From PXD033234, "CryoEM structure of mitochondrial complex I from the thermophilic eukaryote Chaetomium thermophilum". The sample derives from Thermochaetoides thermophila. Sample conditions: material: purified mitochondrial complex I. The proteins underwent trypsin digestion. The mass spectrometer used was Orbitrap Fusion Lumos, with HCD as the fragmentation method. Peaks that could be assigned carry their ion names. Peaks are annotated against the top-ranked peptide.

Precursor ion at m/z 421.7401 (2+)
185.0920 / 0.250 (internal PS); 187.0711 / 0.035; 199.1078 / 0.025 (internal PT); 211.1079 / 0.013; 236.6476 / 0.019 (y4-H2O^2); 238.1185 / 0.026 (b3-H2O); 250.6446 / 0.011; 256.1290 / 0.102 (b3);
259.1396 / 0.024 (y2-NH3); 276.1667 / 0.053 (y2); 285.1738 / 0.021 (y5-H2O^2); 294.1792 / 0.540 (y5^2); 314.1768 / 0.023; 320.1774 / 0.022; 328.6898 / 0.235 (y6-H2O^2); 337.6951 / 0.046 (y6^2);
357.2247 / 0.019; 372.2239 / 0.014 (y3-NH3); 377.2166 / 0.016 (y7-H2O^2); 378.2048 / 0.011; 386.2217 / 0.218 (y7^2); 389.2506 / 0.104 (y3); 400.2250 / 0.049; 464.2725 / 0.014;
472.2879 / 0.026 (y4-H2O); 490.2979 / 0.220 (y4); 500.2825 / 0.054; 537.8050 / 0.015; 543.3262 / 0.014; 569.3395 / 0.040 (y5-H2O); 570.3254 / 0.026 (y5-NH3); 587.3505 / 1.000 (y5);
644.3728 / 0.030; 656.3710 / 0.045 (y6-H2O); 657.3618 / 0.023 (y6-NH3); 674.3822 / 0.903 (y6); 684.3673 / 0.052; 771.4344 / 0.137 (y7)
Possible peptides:
- APSPTLTR (prob. 0.99)
Modifications: none
Matched intensity: 92%
Cleavages seen: 6 of 7
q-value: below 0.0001
Protein match: Putative mitochondrial fusion protein (CTHT_0025000, G0S5P5)
Protein positions: 163-170
Organism: Chaetomium thermophilum
Precursor neutral mass: 841.466 Da
Order not fixed by the main ion series: T7-R8